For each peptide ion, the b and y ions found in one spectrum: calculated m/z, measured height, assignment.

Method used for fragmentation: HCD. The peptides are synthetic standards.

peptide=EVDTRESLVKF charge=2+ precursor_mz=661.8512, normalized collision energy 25
166.086 = 7 "y1",
294.181 = 37 "y2",
393.250 = 4 "y3",
490.282 = 15 "y8 2+",
579.312 = 7 "b10 2+",
597.330 = 4 "y10 2+",
930.453 = 26 "b8",
1029.521 = 100 "b9"

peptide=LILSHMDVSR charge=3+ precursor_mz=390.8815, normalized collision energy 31
175.119 = 18 "y1",
227.175 = 13 "b2",
262.151 = 6 "y2",
361.219 = 80 "y3",
372.677 = 100 "y6 2+",
416.193 = 53 "y7 2+",
472.735 = 23 "y8 2+",
476.246 = 44 "y4",
529.277 = 4 "y9 2+",
607.287 = 86 "y5",
744.346 = 19 "y6",
831.378 = 29 "y7",
944.462 = 3 "y8"

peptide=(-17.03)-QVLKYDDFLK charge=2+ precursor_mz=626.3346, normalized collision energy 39
147.113 = 100 "y1",
211.108 = 3 "b2",
260.197 = 46 "y2",
324.192 = 5 "b3",
407.265 = 26 "y3",
452.287 = 5 "b4",
464.742 = 6 "y7 2+",
521.284 = 2 "y8 2+",
522.292 = 13 "y4",
615.350 = 23 "b5",
637.319 = 18 "y5",
730.377 = 34 "b6",
800.383 = 43 "y6",
845.404 = 39 "b7",
928.477 = 17 "y7",
992.472 = 6 "b8",
1041.562 = 3 "y8"

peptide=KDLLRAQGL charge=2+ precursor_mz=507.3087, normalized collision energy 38
132.102 = 10 "y1",
189.123 = 9 "y2",
244.129 = 11 "b2",
313.703 = 1 "b5 2+",
317.182 = 3 "y3",
349.221 = 3 "b6 2+",
357.213 = 5 "b3",
388.219 = 2 "y4",
413.251 = 2 "b7 2+",
441.761 = 2 "b8 2+",
470.297 = 3 "b4",
544.320 = 22 "y5",
626.398 = 3 "b5",
657.404 = 40 "y6",
770.488 = 60 "y7",
825.494 = 3 "b7",
882.516 = 2 "b8",
885.515 = 100 "y8"

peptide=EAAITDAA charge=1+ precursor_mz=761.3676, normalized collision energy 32
161.092 = 11 "y2",
201.087 = 25 "b2",
272.124 = 100 "b3",
276.119 = 4 "y3",
377.167 = 8 "y4",
385.208 = 13 "b4",
486.256 = 4 "b5",
490.251 = 3 "y5",
601.283 = 6 "b6"

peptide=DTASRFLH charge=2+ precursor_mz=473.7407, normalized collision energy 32
156.077 = 100 "y1",
217.082 = 16 "b2",
269.161 = 5 "y2",
288.119 = 5 "b3",
365.703 = 7 "y6 2+",
416.229 = 23 "y3",
531.252 = 18 "b5",
572.330 = 4 "y4",
659.362 = 45 "y5",
678.321 = 24 "b6",
730.399 = 49 "y6",
791.405 = 35 "b7",
831.447 = 2 "y7"

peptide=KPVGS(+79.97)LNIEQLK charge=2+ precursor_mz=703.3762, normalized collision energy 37
147.113 = 100 "y1",
226.155 = 51 "b2",
260.197 = 78 "y2",
325.223 = 35 "b3",
382.245 = 24 "b4",
388.255 = 43 "y3",
445.231 = 6 "b8 2+",
517.298 = 50 "y4",
630.382 = 24 "y5",
639.329 = 14 "y11 2+",
744.425 = 26 "y6",
776.370 = 44 "b7",
857.509 = 17 "y7",
889.454 = 29 "b8",
1018.497 = 25 "b9",
1024.507 = 7 "y8",
1081.529 = 7 "y9",
1146.555 = 10 "b10"

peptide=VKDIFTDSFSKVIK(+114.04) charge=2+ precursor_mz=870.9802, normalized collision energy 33
228.171 = 32 "b2",
261.156 = 100 "y1",
343.198 = 59 "b3",
374.240 = 68 "y2",
456.282 = 17 "b4",
473.308 = 10 "y3",
601.403 = 13 "y4",
603.350 = 11 "b5",
634.830 = 5 "b11 2+",
684.364 = 5 "b12 2+",
688.435 = 20 "y5",
704.398 = 5 "b6",
819.425 = 10 "b7",
821.446 = 6 "y13 2+",
835.504 = 6 "y6",
922.536 = 22 "y7",
1037.563 = 16 "y8",
1053.525 = 5 "b9",
1138.610 = 35 "y9",
1140.557 = 46 "b10",
1268.652 = 9 "b11",
1285.679 = 35 "y10",
1367.721 = 16 "b12",
1398.763 = 5 "y11",
1480.805 = 6 "b13",
1513.790 = 14 "y12"

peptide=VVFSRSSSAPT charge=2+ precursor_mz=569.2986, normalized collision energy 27
199.144 = 19 "b2",
217.118 = 100 "y2",
288.155 = 4 "y3",
470.230 = 1 "y9 2+",
763.410 = 1 "b7",
792.385 = 3 "y8",
850.442 = 4 "b8",
921.479 = 39 "b9",
939.453 = 21 "y9",
1038.521 = 1 "y10"

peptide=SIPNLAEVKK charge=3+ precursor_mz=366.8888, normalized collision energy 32
147.113 = 64 "y1",
187.642 = 11 "y3 2+",
201.123 = 62 "b2",
275.208 = 65 "y2",
344.224 = 2 "y6 2+",
374.276 = 47 "y3",
449.771 = 59 "y8 2+",
503.319 = 30 "y4",
574.356 = 79 "y5",
596.340 = 3 "b6",
687.440 = 66 "y6",
801.483 = 100 "y7"